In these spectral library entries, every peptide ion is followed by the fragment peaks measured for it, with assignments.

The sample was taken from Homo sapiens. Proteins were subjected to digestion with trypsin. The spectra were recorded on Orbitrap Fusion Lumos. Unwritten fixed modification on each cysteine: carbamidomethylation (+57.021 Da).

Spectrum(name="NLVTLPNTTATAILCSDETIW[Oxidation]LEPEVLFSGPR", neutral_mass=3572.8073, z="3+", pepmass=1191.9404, peakList=[(183.112,3),(187.144,3),(200.139,18,"a2"),(212.101,2,"int PN"),(227.101,3,"int EP"),(228.133,20,"b2"),(241.748,2),(270.160,5),(272.171,2,"y2"),(274.121,2,"int LC"),(295.137,4,"int PNT-H2O"),(296.196,6),(298.154,7),(311.168,2),(313.151,4,"int PNT"),(326.168,5,"int PEV"),(327.202,17,"b3"),(328.117,2),(329.189,7,"y3"),(341.220,2),(363.098,3,"int CSD"),(395.268,2),(396.185,2),(396.263,3),(399.201,3,"y4-NH3"),(409.207,2),(410.238,18,"b4-H2O"),(411.559,2),(414.201,3,"int PNTT"),(415.146,4),(416.226,6,"y4"),(424.256,10),(427.198,8),(428.250,11,"b4"),(442.268,3),(458.264,2),(467.221,3),(476.180,3,"int LCSD"),(480.463,2),(495.326,2),(523.325,14,"b5-H2O"),(528.239,2),(541.333,9,"b5"),(550.262,3),(563.291,11,"y5"),(568.272,3),(575.177,7),(576.173,2),(586.282,4,"int PNTTAT"),(593.197,3),(605.217,2),(639.309,6),(657.324,5),(676.378,13,"y6"),(688.258,5),(714.367,8,"y12-H2O^2"),(752.390,8),(753.383,4),(770.405,10),(775.444,7,"y7"),(801.347,3),(819.351,3),(832.390,2),(853.449,3),(865.467,4),(883.482,8),(904.486,4,"y8"),(966.530,3),(967.518,3),(973.431,3),(984.519,3,"y9-NH3"),(1001.539,100,"y9"),(1007.543,2,"b10-H2O"),(1112.563,4,"y10-H2O"),(1130.584,49,"y10"),(1179.634,6,"b12-H2O"),(1180.622,3,"b12-NH3"),(1197.656,4,"b12"),(1243.667,32,"y11"),(1245.647,10),(1246.599,3),(1292.733,3,"b13-H2O"),(1293.745,3,"b13-H2O+i"),(1310.743,4,"b13"),(1374.637,3),(1406.799,4,"b14-NH3"),(1411.703,3,"y25^2"),(1423.823,2,"b14"),(1427.728,27,"y12-H2O"),(1445.742,43,"y12"),(1457.648,3),(1458.647,4),(1477.655,3),(1558.837,8,"y13"),(1559.826,9),(1659.830,4),(1660.874,6),(1661.912,3),(1790.881,3),(1992.009,3)])
How sure: 0.90